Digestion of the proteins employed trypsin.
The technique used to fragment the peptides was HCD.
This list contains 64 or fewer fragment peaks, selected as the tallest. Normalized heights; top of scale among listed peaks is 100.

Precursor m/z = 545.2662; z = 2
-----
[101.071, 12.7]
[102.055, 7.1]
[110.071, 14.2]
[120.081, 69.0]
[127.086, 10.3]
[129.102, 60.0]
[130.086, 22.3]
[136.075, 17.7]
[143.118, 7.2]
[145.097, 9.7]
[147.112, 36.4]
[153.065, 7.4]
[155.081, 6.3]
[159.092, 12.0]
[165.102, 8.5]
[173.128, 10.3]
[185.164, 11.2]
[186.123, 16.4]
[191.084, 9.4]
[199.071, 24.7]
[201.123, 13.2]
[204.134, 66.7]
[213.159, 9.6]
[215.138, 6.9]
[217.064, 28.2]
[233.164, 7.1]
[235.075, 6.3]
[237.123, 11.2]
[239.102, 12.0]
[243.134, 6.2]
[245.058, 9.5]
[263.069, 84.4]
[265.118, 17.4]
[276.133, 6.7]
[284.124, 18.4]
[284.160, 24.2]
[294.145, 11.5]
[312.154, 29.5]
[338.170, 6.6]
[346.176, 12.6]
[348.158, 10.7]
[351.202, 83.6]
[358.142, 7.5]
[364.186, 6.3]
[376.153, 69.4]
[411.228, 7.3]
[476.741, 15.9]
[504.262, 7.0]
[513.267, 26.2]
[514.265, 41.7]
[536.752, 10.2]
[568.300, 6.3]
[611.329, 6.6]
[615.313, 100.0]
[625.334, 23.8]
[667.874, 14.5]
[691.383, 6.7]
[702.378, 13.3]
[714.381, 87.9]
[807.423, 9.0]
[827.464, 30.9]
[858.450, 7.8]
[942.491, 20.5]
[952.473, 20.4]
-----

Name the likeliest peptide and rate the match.
M[+15.9949]DLVTYFGK
Est. probability: 0.99

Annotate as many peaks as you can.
{"120.08": "Imm-F", "129.10": "y1-H2O", "130.09": "y1-NH3", "136.08": "Imm-Y", "147.11": "y1", "173.13": "internal VT-CO", "185.16": "internal LV-CO", "186.12": "y2-H2O", "199.07": "b2-CH4SO", "201.12": "internal VT", "204.13": "y2", "213.16": "internal LV", "235.08": "a2", "237.12": "internal TY-CO", "245.06": "b2-H2O", "263.07": "b2", "265.12": "internal TY", "312.15": "b3-CH4SO", "346.18": "internal VTY-H2O", "348.16": "a3", "351.20": "y3", "358.14": "b3-H2O", "364.19": "internal VTY", "376.15": "b3", "513.27": "precursor-CH4SO 2+", "514.27": "y4", "536.75": "precursor-NH3 2+", "615.31": "y5", "714.38": "y6", "827.46": "y7", "942.49": "y8"}

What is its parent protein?
2',3'-cyclic-nucleotide 3'-phosphodiesterase (CNP, P09543), residues 236 to 244.

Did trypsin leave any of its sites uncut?
It has none.